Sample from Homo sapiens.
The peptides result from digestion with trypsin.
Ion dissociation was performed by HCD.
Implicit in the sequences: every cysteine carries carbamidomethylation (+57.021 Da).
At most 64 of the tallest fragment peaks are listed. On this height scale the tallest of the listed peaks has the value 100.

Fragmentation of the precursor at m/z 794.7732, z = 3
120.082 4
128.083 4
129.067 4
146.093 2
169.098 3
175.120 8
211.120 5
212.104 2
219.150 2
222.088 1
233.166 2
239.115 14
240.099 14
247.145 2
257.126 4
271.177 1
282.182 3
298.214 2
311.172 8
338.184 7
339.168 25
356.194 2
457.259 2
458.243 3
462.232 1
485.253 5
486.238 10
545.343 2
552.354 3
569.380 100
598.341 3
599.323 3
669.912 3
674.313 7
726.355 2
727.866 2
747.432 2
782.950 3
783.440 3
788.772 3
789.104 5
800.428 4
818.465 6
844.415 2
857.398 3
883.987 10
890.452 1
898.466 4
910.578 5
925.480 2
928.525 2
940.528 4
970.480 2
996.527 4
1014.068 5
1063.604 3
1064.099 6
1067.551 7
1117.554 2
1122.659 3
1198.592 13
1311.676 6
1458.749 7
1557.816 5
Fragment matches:
175.120: y1 +R
569.380: y5
910.578: y8 +IID
1122.659: y10 +PD
747.432: y13^2 +TNR
782.950: y14^2 +A
818.465: y15^2 +A
883.987: y16^2 +M
940.528: y17^2 +I
1014.068: y18^2 +F
1063.604: y19^2 +V
257.126: b2 +QQ
356.194: b3 +V
271.177: y2-NH3
552.354: y5-NH3
239.115: b2-H2O
240.099: b2-NH3
338.184: b3-H2O
339.168: b3-NH3
485.253: b4-H2O
486.238: b4-NH3
598.341: b5-H2O
599.323: b5-NH3
727.866: b13-H2O^2
898.466: b16-H2O^2
788.772: precursor-H2O^3
789.104: precursor-NH3^3
169.098: int. PA
219.150: int. VF-CO
247.145: int. VF
282.182: int. PAI
298.214: int. AIL
120.082: immonium F
1064.099: y19^2 iso1
Leading candidate: QQVFIMAATNRPDIIDPAILR (99%)
Taxon: Homo sapiens